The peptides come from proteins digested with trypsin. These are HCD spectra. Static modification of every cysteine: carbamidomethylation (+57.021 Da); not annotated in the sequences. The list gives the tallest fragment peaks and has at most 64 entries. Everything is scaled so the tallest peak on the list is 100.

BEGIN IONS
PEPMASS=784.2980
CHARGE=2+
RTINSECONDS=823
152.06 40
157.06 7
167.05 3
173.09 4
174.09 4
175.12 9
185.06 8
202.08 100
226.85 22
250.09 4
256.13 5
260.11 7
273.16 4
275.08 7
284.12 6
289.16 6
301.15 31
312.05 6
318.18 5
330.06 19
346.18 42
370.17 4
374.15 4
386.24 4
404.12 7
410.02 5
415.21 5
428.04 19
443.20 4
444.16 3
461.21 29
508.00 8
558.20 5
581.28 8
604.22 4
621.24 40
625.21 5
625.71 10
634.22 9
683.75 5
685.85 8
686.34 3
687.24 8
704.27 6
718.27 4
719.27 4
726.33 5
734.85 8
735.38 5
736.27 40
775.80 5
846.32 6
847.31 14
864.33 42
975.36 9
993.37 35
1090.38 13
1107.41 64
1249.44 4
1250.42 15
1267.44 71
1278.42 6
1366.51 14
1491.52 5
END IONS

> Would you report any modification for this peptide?
Yes (deamidation on N10).

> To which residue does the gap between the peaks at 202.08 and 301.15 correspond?
Spacing 99.07 -> valine (V), residue mass 99.07.

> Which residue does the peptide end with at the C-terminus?
It is arginine (R).

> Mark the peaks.
174.09 → a2
175.12 → y1
185.06 → b2-NH3
202.08 → b2
260.11 → VC internal
273.16 → a3
275.08 → CN internal
284.12 → b3-NH3
289.16 → y2
301.15 → b3
346.18 → y3
374.15 → NVC internal
404.12 → CNE internal
443.20 → y4-H2O
461.21 → y4
558.20 → b5-NH3
604.22 → y5-NH3
621.24 → y5
625.21 → y10-H2O(2+)
625.71 → y10-NH3(2+)
634.22 → y10(2+)
687.24 → b6-NH3
704.27 → b6
736.27 → y6
846.32 → y7-H2O
847.31 → y7-NH3
864.33 → y7
975.36 → y8-H2O
993.37 → y8
1090.38 → y9-NH3
1107.41 → y9
1249.44 → y10-H2O
1250.42 → y10-NH3
1267.44 → y10
1366.51 → y11

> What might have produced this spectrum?
SNVCNEQDCN[+0.9840]GNR
How sure: 99%
Other candidates: -

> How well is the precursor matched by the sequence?
Theoretical m/z 784.2966; mass error +1.7 ppm.

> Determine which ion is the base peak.
You are looking at b2 at m/z 202.08, which corresponds to the first 2 residues (SN), charge 1+.

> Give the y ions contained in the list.
y1, y2, y3, y4, y5, y6, y7, y8, y9, y10 and y11.